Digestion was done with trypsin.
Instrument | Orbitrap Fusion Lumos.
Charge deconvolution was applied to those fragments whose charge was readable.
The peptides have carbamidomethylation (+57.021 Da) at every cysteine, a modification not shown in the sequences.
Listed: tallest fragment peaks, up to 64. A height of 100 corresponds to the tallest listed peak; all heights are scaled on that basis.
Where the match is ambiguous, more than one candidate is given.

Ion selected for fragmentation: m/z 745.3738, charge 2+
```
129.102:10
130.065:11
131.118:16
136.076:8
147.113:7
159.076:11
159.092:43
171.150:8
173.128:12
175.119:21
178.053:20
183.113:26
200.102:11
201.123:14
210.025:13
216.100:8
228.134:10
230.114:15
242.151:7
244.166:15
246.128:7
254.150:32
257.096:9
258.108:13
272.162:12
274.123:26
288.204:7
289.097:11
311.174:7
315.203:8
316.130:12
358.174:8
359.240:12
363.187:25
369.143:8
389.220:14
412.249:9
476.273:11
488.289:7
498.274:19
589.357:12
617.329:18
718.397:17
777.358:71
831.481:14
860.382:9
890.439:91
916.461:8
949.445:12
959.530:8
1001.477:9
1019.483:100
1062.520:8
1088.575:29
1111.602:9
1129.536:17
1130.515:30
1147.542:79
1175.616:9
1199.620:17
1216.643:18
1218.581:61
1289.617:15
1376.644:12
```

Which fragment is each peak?
175.119,y1 +R
288.204,y2 +L
359.240,y3 +A
488.289,y4 +E
617.329,y5 +E
777.358,y6 +C
890.439,y7 +L
1019.483,y8 +E
1147.542,y9 +Q
1218.581,y10 +A
1289.617,y11 +A
1376.644,y12 +S
201.123,b2 +IS
272.162,b3 +A
1001.477,y8-H2O
1129.536,y9-H2O
1130.515,y9-NH3
183.113,b2-H2O
254.150,b3-H2O
173.128,a2
244.166,a3
159.076,int(SA)
200.102,int(AQ)
230.114,int(SAA)
246.128,int(LC-CO)
258.108,int(QE)
274.123,int(LC)
358.174,int(SAAQ)

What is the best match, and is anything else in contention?
ISAAQELCEEALR - strong

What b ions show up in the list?
b2 and b3.